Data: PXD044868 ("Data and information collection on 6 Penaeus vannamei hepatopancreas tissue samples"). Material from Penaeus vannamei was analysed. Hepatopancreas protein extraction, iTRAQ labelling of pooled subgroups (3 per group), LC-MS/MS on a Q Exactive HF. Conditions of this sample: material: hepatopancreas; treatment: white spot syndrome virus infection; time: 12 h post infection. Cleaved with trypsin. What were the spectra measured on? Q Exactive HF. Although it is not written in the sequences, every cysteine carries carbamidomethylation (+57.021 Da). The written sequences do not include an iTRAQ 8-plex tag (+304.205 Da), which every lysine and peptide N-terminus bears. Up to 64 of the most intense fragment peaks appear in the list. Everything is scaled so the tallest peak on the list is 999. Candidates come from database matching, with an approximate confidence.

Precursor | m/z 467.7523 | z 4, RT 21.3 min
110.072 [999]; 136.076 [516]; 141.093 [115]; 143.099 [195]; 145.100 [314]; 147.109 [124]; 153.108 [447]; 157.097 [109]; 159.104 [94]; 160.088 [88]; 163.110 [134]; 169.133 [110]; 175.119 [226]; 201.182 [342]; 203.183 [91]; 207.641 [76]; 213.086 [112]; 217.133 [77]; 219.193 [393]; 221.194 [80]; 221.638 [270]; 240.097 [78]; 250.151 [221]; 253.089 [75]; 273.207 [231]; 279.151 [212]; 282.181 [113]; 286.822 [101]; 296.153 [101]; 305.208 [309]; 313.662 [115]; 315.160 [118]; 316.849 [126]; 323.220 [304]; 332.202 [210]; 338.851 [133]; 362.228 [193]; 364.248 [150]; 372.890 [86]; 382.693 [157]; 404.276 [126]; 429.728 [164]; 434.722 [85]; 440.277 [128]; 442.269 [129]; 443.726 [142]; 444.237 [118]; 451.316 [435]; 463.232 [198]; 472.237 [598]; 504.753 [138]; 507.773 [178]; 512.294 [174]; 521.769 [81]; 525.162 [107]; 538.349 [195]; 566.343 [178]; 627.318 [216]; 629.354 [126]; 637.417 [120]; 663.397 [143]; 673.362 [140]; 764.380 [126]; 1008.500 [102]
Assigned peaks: 110.072 -> immonium H, 136.076 -> immonium Y, 221.638 -> b1++, 296.153 -> b5+++, 315.160 -> b6+++, 332.202 -> y3++, 434.722 -> b5-H2O++, 442.269 -> b1, 443.726 -> b5++, 451.316 -> y1, 463.232 -> b6-H2O++, 472.237 -> b6++, 521.769 -> b7++, 566.343 -> y2, 663.397 -> y3
Rank 1: HYGSHGVYPDK
Match probability: 99%
Mods: only the fixed ones; Calculated monoisotopic mass: 1866.9838 Da; Share of listed intensity explained: 35%; Cleavages seen: 7 of 10; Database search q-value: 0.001; Specificity: one end was not made by the enzyme